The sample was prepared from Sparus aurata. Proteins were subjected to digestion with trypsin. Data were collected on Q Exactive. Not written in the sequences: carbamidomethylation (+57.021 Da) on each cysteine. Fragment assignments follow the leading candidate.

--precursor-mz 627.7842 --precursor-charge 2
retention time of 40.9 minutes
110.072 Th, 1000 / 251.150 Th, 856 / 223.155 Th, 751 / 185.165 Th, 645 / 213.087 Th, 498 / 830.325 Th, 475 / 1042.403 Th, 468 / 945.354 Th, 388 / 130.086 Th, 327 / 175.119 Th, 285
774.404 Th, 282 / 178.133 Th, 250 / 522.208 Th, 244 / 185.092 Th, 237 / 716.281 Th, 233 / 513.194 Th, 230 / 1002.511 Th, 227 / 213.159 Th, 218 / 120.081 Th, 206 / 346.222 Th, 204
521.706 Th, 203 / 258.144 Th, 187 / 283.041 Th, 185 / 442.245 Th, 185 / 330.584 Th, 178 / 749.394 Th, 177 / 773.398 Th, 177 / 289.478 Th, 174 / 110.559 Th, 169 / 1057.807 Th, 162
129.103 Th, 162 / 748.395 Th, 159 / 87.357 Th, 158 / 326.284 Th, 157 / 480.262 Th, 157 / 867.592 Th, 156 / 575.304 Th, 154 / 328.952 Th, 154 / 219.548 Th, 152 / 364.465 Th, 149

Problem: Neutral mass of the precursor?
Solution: 1253.554 Da, i.e. (m/z − 1.00728) × 2.

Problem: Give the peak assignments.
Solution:
m/z 175.119: y1
m/z 716.281: y5
m/z 830.325: y6
m/z 945.354: y7
m/z 1042.403: y8
m/z 521.706: y8^2
m/z 213.159: b2
m/z 513.194: y8-17^2
m/z 185.165: a2
m/z 522.208: y8^2 M+1

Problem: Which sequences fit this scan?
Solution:
1) IVPDNSMYCR (confidence 99%)